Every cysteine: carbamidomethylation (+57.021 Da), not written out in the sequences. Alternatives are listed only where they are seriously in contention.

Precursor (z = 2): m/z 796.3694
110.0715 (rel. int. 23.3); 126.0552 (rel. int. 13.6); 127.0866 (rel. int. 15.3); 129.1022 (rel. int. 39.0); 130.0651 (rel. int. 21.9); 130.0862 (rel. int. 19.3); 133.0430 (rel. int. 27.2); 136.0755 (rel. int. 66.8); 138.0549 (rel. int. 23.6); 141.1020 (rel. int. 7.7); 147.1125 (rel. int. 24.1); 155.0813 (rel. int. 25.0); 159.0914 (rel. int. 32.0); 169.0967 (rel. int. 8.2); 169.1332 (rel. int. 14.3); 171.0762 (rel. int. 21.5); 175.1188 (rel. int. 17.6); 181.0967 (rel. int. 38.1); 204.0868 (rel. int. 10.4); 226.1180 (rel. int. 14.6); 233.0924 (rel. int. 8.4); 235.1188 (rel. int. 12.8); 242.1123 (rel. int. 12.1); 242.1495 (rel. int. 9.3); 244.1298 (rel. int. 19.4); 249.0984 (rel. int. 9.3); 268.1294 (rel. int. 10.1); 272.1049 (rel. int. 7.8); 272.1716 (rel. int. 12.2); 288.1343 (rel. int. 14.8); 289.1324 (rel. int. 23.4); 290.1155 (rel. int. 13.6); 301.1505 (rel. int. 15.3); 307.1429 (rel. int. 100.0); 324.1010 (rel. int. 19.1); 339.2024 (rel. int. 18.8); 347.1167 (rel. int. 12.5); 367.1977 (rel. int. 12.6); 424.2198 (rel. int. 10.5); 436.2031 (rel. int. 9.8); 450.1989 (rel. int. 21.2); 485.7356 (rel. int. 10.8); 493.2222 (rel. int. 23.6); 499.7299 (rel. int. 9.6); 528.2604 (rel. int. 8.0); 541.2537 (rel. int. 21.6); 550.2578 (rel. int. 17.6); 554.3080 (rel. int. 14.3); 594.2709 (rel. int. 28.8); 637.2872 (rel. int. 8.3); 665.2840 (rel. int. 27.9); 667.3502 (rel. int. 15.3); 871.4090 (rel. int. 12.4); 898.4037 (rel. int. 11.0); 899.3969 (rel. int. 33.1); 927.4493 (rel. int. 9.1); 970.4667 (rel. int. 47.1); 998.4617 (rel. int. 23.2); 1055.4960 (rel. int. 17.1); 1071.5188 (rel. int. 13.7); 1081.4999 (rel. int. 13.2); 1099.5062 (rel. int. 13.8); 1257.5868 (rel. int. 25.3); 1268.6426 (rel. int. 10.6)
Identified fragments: Imm-H at 110.0715; y(1)-18 at 129.1022; y(1)-17 at 130.0862; Imm-C(cam) at 133.0430; Imm-Y at 136.0755; y(1) at 147.1125; Imm-W at 159.0914; PH internal at 235.1188; TW internal at 288.1343; y(2)-18 at 289.1324; y(2)-17 at 290.1155; y(2) at 307.1429; b(2) at 324.1010; WC internal at 347.1167; b(7)^2+ at 450.1989; y(3) at 493.2222; b(8)^2+ at 499.7299; b(9)-18^2+ at 541.2537; b(9)^2+ at 550.2578; y(4) at 594.2709; a(5) at 637.2872; b(5) at 665.2840; b(7) at 899.3969; y(7) at 927.4493; a(8) at 970.4667; b(8) at 998.4617; a(9) at 1071.5188; b(9)-18 at 1081.4999; b(9) at 1099.5062; y(10) at 1268.6426
Sequence: YCANRPHVTWCK
Match probability: 99%
Other candidates: none
Calculated monoisotopic mass: 1590.7184 Da
Precursor error: +3.7 ppm
Observed mass: 1590.724 Da
Stretches of unproven order: Y1-C2, A3-R5, P6-H7

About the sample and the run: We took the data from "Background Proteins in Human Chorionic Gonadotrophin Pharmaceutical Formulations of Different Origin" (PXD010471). Sample from Homo sapiens. Formulations dissolved in 50 mM TEAB, reduced with DTT, alkylated with iodoacetamide, trypsin-digested overnight; LC-MS/MS on a Q Exactive. The sample was digested using trypsin. Precursors were fragmented using HCD; instrument: Q Exactive.